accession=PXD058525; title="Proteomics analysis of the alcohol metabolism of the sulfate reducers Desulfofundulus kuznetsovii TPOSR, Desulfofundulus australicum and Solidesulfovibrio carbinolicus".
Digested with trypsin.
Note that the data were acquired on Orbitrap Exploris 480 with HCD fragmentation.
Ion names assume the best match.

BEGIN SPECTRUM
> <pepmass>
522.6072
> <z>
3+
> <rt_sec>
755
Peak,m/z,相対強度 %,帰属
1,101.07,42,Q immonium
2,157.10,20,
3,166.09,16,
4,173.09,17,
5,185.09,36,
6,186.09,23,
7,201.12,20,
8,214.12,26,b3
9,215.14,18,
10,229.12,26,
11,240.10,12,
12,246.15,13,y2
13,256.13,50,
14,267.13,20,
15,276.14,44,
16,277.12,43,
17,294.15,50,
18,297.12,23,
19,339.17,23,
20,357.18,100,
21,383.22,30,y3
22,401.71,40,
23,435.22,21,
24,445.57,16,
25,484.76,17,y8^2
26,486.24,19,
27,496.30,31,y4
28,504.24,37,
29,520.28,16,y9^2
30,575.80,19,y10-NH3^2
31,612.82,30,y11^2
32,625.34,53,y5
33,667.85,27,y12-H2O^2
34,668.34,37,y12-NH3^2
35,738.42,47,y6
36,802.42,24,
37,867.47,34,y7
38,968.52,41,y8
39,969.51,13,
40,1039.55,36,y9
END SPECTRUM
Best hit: GGVQGQATEIEIHAR (prob. 0.99)
Molecular formula: C65H108N22O23; Calculated monoisotopic mass: 1564.7958 Da; Intensity explained: 41%; Bond coverage: 10 of 14